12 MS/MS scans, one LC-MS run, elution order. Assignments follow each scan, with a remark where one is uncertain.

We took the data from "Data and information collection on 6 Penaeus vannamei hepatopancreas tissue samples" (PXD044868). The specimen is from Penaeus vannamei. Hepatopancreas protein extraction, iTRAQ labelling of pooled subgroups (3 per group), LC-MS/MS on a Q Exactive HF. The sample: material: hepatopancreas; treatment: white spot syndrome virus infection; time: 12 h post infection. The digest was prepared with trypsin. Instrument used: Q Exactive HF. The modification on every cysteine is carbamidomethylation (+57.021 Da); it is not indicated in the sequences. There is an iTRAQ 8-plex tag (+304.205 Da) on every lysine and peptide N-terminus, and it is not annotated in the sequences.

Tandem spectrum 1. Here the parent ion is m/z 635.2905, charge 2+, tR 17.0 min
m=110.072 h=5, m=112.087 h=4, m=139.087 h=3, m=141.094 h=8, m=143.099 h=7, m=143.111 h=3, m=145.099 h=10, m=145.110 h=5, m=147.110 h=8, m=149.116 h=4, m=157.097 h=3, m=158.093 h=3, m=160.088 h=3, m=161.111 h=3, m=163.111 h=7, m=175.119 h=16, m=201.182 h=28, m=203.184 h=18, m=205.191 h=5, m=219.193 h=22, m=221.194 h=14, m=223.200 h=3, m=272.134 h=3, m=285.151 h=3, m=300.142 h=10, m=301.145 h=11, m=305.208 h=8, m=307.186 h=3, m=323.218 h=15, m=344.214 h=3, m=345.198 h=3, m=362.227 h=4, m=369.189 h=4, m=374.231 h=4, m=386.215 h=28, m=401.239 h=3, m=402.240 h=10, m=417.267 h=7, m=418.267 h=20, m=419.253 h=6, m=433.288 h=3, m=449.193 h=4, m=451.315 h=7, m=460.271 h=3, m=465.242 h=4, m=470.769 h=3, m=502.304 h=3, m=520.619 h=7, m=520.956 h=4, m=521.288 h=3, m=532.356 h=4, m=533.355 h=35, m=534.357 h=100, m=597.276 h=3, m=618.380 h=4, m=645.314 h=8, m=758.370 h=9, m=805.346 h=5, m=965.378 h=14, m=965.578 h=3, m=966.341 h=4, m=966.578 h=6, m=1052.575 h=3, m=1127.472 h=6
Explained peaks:
m/z 175.119: y1 +R
m/z 449.193: y4 +GCG
m/z 645.314: y6 +PV
m/z 805.346: y7 +C
m/z 465.242: b1 +C
m/z 158.093: y1-NH3
m/z 597.276: a2
m/z 112.087: R-NH3 immonium
Plausible peptides: {"CCPVGCGR": "probable, 90%"}

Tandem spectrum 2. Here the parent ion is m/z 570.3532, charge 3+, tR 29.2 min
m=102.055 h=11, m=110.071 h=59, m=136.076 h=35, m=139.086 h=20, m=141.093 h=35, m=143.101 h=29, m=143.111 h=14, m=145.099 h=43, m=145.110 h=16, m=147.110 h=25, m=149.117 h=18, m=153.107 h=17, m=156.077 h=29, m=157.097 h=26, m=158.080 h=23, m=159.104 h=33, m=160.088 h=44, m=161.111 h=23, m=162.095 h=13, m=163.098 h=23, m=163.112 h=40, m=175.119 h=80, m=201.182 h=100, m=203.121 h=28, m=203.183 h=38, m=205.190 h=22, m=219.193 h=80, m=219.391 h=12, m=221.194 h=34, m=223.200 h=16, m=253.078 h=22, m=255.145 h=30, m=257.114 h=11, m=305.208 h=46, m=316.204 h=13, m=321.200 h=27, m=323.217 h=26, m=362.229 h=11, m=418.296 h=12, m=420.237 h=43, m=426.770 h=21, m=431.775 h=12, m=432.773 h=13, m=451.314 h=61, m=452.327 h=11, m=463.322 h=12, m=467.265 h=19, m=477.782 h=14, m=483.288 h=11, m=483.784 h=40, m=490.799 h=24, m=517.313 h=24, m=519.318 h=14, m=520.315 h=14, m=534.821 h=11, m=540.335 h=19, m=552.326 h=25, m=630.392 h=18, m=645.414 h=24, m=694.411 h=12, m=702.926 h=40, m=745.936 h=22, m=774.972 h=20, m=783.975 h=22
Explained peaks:
m/z 175.119: y1 +R
m/z 517.313: y5
m/z 630.392: y6 +I
m/z 645.414: y9²⁺ +KQV
m/z 420.237: b1 +D
m/z 426.770: b2²⁺ +K
m/z 490.799: b3²⁺ +Q
m/z 540.335: b4²⁺ +V
Plausible peptides: {"DKQVITAAVR": "probable, 90%"}

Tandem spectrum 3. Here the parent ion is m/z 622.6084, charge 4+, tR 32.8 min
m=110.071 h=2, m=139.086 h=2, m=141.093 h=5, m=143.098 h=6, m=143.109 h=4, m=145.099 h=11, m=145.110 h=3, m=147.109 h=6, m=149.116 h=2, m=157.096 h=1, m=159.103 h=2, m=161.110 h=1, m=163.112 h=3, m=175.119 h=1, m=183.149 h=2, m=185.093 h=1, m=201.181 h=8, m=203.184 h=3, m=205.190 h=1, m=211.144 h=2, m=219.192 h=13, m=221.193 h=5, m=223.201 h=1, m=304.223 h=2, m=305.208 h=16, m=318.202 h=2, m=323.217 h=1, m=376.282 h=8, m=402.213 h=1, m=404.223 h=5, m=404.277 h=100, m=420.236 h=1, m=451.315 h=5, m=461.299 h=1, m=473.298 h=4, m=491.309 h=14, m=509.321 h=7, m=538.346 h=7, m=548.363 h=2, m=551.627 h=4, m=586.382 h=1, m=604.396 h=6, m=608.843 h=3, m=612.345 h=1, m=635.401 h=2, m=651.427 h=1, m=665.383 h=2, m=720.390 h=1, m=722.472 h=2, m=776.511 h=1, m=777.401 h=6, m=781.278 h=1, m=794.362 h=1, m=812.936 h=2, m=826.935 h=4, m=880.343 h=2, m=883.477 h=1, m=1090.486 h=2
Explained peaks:
m/z 451.315: y1 +K
m/z 538.346: y2 +S
m/z 651.427: y3 +I
m/z 722.472: y4 +A
m/z 420.236: b1 +D
m/z 612.345: b6²⁺
m/z 720.390: b8²⁺ +TD
m/z 777.401: b9²⁺ +N
m/z 826.935: b10²⁺ +V
m/z 883.477: b11²⁺ +L
Plausible peptides: {"DGANKETDNVLAISK": "probable, 90%"}

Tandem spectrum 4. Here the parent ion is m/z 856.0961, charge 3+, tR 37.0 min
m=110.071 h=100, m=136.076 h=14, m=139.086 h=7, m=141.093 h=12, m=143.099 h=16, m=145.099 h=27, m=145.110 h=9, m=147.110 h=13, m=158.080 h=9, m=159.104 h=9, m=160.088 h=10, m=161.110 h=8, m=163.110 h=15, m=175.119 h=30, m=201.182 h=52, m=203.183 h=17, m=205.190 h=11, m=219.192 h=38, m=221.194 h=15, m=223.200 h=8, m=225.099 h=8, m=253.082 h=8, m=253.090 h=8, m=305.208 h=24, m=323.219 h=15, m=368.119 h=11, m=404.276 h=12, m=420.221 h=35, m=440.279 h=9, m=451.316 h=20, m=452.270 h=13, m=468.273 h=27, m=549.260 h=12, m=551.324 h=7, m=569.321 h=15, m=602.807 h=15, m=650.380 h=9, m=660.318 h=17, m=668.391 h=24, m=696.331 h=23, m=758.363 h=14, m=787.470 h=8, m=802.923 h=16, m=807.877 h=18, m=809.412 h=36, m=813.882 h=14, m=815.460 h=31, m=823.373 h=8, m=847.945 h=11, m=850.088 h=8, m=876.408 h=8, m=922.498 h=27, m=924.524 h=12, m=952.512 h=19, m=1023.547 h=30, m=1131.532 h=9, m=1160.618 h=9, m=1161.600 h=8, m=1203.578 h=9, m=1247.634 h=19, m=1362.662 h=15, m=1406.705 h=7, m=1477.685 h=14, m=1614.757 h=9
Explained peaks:
m/z 175.119: y1 +R
m/z 420.221: y4 +SGT
m/z 549.260: y5 +E
m/z 696.331: y6 +F
m/z 809.412: y7 +L
m/z 922.498: y8 +I
m/z 1023.547: y9 +T
m/z 1247.634: y11 +SH
m/z 1362.662: y12 +D
m/z 1477.685: y13 +D
m/z 1614.757: y14 +H
m/z 807.877: y14²⁺
m/z 876.408: y15²⁺ +H
m/z 468.273: b1 +Y
m/z 569.321: b2 +T
m/z 668.391: b3 +V
m/z 815.460: b4 +F
m/z 952.512: b5 +H
m/z 602.807: b7²⁺ +HD
m/z 660.318: b8²⁺ +D
m/z 650.380: b3-H2O
m/z 813.882: b11-H2O²⁺
m/z 440.279: a1
m/z 787.470: a4
m/z 924.524: a5
m/z 850.088: precursor-H2O³⁺
m/z 225.099: int(SH)
m/z 368.119: int(HDD)
m/z 110.071: H immonium
m/z 136.076: Y immonium
Plausible peptides: {"YTVFHHDDSHTILFESGTR": "secure, 99%"}

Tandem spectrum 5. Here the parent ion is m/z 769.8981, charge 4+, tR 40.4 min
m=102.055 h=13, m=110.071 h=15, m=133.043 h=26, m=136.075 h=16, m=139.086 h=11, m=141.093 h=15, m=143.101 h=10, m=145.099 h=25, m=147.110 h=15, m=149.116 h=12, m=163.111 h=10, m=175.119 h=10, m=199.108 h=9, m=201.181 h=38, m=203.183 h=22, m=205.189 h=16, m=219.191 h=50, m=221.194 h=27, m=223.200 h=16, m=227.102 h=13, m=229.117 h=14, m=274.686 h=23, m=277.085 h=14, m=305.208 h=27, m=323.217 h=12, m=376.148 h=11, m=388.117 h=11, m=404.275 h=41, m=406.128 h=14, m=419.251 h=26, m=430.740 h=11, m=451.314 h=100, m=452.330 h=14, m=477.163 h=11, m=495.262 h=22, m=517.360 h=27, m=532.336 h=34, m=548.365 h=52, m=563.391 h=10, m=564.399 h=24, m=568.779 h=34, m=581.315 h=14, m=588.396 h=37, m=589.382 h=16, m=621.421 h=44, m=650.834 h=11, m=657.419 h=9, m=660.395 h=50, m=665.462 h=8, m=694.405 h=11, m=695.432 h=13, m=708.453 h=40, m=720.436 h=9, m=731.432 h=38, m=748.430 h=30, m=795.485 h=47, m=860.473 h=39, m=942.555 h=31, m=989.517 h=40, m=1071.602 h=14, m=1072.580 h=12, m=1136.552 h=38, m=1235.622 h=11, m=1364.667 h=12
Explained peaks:
m/z 451.314: y1 +K
m/z 548.365: y2 +P
m/z 274.686: y2²⁺
m/z 695.432: y3 +F
m/z 404.275: b1 +V
m/z 517.360: b2 +L
m/z 588.396: b3 +A
m/z 748.430: b4 +C
m/z 720.436: a4
m/z 102.055: E immonium
m/z 133.043: C(cam) immonium
m/z 305.208: intact tag
Plausible peptides: {"VLACPEGGEDNKDCLDFPK": "probable, 90%"}
Another precursor seems to contribute: NIQAEEM[+15.9949]VEFSSGLK (3+), giving b2 532.336, y2 564.399, y3 621.421, b3 660.395, y4 708.453, b4 731.432, y5 795.485, b5 860.473, b6 989.517, b7 1136.552

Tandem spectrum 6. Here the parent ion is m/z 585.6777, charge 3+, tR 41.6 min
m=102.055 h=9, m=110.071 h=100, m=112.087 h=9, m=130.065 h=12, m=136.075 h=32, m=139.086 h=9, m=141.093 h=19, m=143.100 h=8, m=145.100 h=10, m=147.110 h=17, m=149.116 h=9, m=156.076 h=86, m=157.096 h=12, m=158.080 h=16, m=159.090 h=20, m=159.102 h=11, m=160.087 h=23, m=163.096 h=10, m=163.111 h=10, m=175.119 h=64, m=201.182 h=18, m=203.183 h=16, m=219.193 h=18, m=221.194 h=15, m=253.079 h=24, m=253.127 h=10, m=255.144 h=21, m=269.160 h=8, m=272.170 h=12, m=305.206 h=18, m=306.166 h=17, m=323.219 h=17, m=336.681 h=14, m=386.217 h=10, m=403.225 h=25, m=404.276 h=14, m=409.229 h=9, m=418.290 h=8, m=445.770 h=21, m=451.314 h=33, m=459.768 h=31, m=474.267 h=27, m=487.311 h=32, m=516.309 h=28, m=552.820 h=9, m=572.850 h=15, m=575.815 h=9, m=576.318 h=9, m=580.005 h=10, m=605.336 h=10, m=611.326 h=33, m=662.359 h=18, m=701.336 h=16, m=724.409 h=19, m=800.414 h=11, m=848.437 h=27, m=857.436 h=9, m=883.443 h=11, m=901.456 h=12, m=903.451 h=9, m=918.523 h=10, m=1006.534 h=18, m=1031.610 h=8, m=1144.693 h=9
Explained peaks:
m/z 175.119: y1 +R
m/z 403.225: y3 +LD
m/z 474.267: y4 +A
m/z 611.326: y5 +H
m/z 306.166: y5²⁺
m/z 724.409: y6 +L
m/z 918.523: b5
m/z 459.768: b5²⁺
m/z 1031.610: b6 +L
m/z 516.309: b6²⁺
m/z 1144.693: b7 +L
m/z 572.850: b7²⁺
m/z 580.005: precursor-NH3³⁺
m/z 102.055: E immonium
m/z 110.071: H immonium
m/z 112.087: R-NH3 immonium
Plausible peptides: {"RTENLLLHALDR": "secure, 99%"}

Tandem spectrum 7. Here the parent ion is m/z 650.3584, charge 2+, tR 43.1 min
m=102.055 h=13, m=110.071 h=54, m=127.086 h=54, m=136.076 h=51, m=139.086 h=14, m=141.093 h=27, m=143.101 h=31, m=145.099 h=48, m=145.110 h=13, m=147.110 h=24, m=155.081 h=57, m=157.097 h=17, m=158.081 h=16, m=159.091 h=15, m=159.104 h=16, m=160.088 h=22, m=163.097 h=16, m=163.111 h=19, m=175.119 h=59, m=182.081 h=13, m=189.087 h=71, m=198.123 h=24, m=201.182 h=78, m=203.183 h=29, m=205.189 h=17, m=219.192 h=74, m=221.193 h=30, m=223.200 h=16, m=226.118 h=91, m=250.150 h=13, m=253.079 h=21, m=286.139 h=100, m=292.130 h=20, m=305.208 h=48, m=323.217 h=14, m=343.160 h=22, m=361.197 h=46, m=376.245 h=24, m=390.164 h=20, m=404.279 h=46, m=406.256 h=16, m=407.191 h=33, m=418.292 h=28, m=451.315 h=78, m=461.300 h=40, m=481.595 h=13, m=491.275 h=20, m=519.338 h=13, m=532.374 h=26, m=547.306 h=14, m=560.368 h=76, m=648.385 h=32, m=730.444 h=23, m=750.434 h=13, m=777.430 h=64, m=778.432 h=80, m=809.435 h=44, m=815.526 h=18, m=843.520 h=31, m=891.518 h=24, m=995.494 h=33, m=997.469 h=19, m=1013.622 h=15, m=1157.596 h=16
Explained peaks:
m/z 175.119: y1 +R
m/z 809.435: y7
m/z 376.245: b1 +A
m/z 491.275: b2 +D
m/z 136.076: Y immonium
Plausible peptides: {"ADGIMGLYR": "probable, 90%"}

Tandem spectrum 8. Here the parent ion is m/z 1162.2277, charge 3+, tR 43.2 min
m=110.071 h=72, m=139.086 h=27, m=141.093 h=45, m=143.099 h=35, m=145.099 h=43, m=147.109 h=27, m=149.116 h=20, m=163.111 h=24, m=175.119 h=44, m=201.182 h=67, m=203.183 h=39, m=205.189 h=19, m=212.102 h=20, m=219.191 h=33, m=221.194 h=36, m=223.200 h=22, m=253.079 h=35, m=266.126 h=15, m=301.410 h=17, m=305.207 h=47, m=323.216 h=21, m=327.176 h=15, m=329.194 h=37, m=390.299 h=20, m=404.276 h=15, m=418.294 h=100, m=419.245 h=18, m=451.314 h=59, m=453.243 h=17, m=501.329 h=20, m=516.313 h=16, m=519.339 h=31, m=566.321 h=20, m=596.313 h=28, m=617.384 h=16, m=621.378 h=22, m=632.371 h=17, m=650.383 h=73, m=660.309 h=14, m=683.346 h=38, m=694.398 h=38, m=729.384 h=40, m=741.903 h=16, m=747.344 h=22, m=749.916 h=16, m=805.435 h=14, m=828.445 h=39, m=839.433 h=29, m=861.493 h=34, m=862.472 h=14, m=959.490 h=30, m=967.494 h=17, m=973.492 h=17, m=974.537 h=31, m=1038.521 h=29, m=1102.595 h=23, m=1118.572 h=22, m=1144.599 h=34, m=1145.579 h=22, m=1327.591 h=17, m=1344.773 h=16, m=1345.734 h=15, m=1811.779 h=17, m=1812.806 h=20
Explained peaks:
m/z 175.119: y1 +R
m/z 329.194: y3 +PG
m/z 660.309: y6 +PSM[+15.9949]
m/z 747.344: y7 +S
m/z 418.294: b1 +L
m/z 519.339: b2 +T
m/z 650.383: b3 +M
m/z 861.493: b5 +PN
m/z 1344.773: b9
m/z 805.435: b11²⁺ +HQ
m/z 596.313: y6-CH4SO
m/z 683.346: y7-CH4SO
m/z 839.433: y9-CH4SO
m/z 967.494: y10-CH4SO
m/z 501.329: b2-H2O
m/z 632.371: b3-H2O
m/z 1038.521: b15-H2O²⁺
m/z 390.299: a1
m/z 453.243: int(PNIQ)
m/z 110.071: H immonium
Plausible peptides: {"LTMPNIQIEHQGTYYCEAQGVSPSM[+15.9949]PGR": "probable, 90%"}

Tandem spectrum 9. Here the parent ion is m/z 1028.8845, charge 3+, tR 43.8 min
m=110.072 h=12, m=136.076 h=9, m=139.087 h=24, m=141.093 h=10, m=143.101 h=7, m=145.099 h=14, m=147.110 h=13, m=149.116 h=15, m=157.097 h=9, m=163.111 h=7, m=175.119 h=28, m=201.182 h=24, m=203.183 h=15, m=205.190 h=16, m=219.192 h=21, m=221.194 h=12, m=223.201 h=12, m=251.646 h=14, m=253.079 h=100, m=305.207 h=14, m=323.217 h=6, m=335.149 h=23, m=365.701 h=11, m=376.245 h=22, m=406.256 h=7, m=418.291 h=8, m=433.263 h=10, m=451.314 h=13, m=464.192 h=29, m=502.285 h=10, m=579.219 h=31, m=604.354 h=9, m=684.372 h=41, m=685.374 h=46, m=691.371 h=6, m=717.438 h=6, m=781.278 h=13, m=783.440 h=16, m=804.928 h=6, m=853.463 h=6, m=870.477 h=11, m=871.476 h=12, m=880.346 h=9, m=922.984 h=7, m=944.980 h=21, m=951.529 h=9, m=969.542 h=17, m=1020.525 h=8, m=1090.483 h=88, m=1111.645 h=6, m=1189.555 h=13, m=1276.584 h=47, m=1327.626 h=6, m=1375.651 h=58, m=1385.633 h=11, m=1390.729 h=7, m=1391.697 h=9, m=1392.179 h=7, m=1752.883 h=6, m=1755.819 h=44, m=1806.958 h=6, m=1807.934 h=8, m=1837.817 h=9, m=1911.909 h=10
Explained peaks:
m/z 451.314: y1 +K
m/z 1111.645: y7
m/z 804.928: y11²⁺
m/z 406.256: b1 +T
m/z 922.984: b15²⁺
m/z 136.076: Y immonium
Plausible peptides: {"TATAGLTVNVEDRPDEPPVFGYK": "uncertain, 60%"}

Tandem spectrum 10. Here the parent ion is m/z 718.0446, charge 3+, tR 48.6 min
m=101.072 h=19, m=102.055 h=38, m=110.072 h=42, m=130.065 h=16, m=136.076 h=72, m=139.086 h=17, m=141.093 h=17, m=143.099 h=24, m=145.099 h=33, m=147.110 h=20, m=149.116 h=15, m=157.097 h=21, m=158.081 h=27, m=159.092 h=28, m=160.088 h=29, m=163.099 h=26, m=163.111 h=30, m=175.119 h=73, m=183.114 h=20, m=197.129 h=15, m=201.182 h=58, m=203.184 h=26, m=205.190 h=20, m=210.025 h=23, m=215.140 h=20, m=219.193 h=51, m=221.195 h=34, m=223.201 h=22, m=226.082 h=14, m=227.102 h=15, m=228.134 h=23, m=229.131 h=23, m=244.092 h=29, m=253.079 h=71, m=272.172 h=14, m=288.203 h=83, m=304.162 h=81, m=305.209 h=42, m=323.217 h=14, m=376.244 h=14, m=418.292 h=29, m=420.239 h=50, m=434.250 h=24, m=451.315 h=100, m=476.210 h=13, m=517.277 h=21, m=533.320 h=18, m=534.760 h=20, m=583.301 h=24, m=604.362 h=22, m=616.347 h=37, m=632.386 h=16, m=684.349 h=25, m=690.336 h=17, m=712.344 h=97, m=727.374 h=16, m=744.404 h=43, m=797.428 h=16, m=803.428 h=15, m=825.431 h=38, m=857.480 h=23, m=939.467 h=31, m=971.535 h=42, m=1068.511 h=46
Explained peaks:
m/z 175.119: y1 +R
m/z 288.203: y2 +L
m/z 517.277: y4 +ND
m/z 616.347: y5 +V
m/z 744.404: y6 +Q
m/z 857.480: y7 +I
m/z 971.535: y8 +N
m/z 420.239: b1 +D
m/z 583.301: b2 +Y
m/z 712.344: b3 +E
m/z 825.431: b4 +I
m/z 939.467: b5 +N
m/z 1068.511: b6 +E
m/z 727.374: y6-NH3
m/z 684.349: a3
m/z 101.072: Q immonium
m/z 102.055: E immonium
m/z 136.076: Y immonium
Plausible peptides: {"DYEINELNIQVNDLR": "secure, 99%"}

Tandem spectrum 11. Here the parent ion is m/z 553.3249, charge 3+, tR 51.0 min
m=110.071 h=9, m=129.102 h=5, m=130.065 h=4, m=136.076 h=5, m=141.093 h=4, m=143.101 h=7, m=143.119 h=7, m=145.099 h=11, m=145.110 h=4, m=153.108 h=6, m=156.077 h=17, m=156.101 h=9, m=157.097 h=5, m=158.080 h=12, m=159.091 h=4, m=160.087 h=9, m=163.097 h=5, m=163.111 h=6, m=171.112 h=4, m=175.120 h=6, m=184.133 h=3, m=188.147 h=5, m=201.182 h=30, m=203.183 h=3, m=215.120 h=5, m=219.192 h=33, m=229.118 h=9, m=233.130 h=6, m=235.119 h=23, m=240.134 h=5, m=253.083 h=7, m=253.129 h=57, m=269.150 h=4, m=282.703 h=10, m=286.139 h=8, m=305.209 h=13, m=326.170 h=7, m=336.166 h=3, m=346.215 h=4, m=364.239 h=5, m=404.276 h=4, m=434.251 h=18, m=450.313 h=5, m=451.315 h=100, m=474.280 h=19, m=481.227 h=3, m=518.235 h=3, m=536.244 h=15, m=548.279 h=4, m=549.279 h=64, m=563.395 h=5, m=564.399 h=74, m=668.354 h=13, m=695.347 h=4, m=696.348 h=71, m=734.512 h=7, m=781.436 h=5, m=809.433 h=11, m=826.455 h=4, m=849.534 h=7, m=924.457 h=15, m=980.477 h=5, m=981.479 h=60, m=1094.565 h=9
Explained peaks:
m/z 451.315: y1 +K
m/z 564.399: y2 +L
m/z 282.703: y2²⁺
m/z 734.512: y4 +GI
m/z 849.534: y5 +D
m/z 434.251: b1 +E
m/z 549.279: b2 +D
m/z 696.348: b3 +F
m/z 809.433: b4 +I
m/z 924.457: b5 +D
m/z 981.479: b6 +G
m/z 1094.565: b7 +I
m/z 668.354: a3
m/z 781.436: a4
m/z 171.112: int(GI)
m/z 229.118: int(ID)
m/z 286.139: int(IDG)
m/z 305.209: intact tag
Plausible peptides: {"EDFIDGILK": "secure, 99%"}

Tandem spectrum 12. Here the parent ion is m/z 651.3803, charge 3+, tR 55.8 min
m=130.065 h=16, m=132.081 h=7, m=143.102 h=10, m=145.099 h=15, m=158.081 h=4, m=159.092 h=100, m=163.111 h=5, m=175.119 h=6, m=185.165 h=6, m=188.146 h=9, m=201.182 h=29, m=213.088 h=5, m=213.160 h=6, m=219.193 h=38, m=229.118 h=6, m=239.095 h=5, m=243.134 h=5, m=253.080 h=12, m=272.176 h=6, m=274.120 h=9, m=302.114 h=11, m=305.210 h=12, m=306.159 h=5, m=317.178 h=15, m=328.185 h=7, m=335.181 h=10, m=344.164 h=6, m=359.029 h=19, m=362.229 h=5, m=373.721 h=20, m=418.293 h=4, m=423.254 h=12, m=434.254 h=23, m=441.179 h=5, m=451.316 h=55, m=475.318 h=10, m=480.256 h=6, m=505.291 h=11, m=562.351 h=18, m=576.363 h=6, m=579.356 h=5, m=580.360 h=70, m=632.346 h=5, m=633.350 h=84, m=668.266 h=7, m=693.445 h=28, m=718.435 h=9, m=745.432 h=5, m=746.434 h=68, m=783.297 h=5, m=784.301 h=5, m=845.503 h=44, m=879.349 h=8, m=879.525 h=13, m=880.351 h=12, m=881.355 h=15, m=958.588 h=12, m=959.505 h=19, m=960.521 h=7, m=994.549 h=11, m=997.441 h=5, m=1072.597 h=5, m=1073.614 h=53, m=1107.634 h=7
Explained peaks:
m/z 451.316: y1 +K
m/z 580.360: y2 +E
m/z 693.445: y3 +L
m/z 879.525: y4 +W
m/z 994.549: y5 +D
m/z 1107.634: y6 +I
m/z 434.254: b1 +E
m/z 505.291: b2 +A
m/z 633.350: b3 +Q
m/z 746.434: b4 +I
m/z 845.503: b5 +V
m/z 958.588: b6 +I
m/z 1073.614: b7 +D
m/z 562.351: y2-H2O
m/z 718.435: a4
m/z 185.165: int(IV-CO)
m/z 213.160: int(IV)
m/z 229.118: int(ID)
m/z 243.134: int(LE)
m/z 274.120: int(DW-CO)
m/z 302.114: int(DW)
m/z 328.185: int(VID)
m/z 159.092: W immonium
m/z 305.210: intact tag
Plausible peptides: {"EAQIVIDWLEK": "secure, 99%"}